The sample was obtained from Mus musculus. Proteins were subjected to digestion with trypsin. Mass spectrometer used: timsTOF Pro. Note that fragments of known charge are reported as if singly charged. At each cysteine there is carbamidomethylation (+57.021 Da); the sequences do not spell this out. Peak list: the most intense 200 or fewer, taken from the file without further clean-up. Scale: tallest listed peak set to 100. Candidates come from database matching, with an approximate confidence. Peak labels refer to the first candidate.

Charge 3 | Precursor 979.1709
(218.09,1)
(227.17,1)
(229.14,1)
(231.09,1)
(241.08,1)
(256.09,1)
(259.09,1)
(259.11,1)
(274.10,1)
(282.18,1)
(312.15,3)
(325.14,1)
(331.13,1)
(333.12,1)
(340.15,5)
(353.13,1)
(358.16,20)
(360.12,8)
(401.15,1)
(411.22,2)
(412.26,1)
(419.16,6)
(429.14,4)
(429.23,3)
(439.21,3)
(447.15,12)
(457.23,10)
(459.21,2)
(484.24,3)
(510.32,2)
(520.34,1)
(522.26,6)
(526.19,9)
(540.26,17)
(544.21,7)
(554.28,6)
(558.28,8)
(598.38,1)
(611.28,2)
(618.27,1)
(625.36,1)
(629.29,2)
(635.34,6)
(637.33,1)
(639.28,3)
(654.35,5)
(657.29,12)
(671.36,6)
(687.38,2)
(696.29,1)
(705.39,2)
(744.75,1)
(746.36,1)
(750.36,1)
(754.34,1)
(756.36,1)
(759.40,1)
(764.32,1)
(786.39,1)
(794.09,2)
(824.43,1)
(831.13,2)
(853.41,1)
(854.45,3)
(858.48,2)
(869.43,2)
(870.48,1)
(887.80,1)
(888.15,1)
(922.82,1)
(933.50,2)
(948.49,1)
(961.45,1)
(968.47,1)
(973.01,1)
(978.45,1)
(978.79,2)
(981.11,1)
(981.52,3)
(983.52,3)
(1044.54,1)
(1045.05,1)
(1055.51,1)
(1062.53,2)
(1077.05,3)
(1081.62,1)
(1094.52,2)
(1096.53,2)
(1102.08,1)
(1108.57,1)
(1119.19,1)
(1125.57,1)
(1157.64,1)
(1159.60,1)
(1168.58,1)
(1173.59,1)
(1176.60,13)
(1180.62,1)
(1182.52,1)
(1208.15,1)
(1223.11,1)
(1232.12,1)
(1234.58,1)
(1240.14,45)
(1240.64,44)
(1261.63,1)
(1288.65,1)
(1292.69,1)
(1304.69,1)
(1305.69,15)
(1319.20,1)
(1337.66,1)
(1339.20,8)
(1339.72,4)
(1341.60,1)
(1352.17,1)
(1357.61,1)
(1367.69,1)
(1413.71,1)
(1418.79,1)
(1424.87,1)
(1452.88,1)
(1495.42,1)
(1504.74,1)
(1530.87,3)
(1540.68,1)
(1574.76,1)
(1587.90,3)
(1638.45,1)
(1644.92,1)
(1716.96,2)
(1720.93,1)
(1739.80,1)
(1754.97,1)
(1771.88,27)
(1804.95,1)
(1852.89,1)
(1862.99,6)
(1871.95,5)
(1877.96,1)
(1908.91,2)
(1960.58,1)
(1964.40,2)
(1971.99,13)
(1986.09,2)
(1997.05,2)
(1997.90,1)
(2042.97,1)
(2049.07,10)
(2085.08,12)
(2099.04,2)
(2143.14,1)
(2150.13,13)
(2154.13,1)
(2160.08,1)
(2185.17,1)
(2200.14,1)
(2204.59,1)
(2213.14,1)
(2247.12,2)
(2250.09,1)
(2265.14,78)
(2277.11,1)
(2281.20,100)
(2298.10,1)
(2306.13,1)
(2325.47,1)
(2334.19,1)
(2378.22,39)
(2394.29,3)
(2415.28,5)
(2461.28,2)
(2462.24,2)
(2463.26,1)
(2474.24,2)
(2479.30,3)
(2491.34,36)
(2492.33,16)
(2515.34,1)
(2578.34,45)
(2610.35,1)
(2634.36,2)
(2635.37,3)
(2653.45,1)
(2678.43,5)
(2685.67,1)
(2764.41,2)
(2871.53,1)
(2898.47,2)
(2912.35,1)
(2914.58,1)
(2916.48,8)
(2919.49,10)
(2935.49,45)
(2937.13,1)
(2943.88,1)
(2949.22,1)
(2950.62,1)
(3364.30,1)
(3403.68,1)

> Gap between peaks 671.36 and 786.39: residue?
Subtraction gives 115.03, which matches the residue mass of aspartate (D) (115.03).

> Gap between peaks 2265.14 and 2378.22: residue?
Gap of 113.08 observed, consistent with residue mass 113.08 for leucine or isoleucine (L/I).

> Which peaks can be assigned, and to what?
705.39 y6, 1176.60 y10, 1304.69 y11, 1530.87 y13, 1587.90 y14, 858.48 y15++, 1862.99 y16, 2049.07 y17, 2150.13 y18, 2265.14 y19, 2378.22 y20, 2479.30 y21, 1240.14 y21++, 2578.34 y22, 1339.20 y23++, 259.09 b2, 358.16 b3, 457.23 b4, 558.28 b5, 671.36 b6, 786.39 b7, 1062.53 y9-NH3, 2247.12 y19-H2O, 1180.62 y20-H2O++, 2415.28 y21-CH4SO, 2461.28 y21-H2O, 2462.24 y21-NH3, 340.15 b3-H2O, 439.21 b4-H2O, 540.26 b5-H2O, 869.43 b8-H2O, 1055.51 b9-H2O, 1337.66 b23-H2O++, 231.09 a2, 2935.49 parent, 1240.64 y21++ isotope, 2463.26 y21-NH3 isotope

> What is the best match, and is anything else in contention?
EEVVTIDTWM(+15.99)QGLLKPTCLYGQLPK
Reliability: 0.99
Next best: none close

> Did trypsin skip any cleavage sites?
It has none.

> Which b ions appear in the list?
b2, b3, b4, b5, b6 and b7.

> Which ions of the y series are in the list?
y6, y10, y11, y13, y14, y15, y16, y17, y18, y19, y20, y21, y22 and y23.

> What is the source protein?
Glutathione S-transferase P 2 (Gstp2, P46425), residues 31 to 55 (other genes whose proteins hold it: 1).